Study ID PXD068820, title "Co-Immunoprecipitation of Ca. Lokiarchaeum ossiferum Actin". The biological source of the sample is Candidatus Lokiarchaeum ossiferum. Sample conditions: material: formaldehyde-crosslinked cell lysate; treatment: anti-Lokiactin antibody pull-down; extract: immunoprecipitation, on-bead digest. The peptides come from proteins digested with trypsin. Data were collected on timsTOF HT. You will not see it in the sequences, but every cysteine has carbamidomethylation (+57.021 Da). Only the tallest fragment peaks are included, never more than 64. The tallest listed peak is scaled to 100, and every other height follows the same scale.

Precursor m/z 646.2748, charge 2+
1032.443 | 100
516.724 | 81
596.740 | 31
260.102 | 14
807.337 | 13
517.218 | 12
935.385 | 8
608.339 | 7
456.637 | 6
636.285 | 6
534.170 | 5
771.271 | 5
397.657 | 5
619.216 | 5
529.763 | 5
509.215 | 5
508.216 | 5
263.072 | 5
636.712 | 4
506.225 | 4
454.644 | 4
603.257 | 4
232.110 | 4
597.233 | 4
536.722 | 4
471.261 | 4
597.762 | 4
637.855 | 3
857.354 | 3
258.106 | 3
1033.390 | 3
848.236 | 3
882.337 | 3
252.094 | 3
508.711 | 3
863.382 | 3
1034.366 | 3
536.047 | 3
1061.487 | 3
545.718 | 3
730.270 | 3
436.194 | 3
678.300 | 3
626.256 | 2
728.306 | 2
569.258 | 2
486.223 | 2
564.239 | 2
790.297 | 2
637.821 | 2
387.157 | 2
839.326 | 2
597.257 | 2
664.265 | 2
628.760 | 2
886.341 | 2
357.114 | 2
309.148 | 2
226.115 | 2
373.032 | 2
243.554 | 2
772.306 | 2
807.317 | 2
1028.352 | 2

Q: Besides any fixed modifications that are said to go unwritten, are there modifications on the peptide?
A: The answer is no.

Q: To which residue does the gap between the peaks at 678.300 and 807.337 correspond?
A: Delta = 129.037; match: glutamate (E) (residue mass 129.043).

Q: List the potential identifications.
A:
#1 VCPQENQCEK [99%]

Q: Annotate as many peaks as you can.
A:
m/z 436.194: y(3)
m/z 564.239: y(4)
m/z 678.300: y(5)
m/z 807.337: y(6)
m/z 935.385: y(7)
m/z 1032.443: y(8)
m/z 516.724: y(8)^2
m/z 596.740: y(9)^2
m/z 260.102: b(2)
m/z 728.306: b(6)
m/z 790.297: y(6)-17
m/z 508.216: y(8)-17^2
m/z 597.233: b(5)-17
m/z 839.326: b(7)-17
m/z 232.110: a(2)

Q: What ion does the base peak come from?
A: m/z 1032.443, ion y(8), the last 8 residues (PQENQCEK), charge 1+.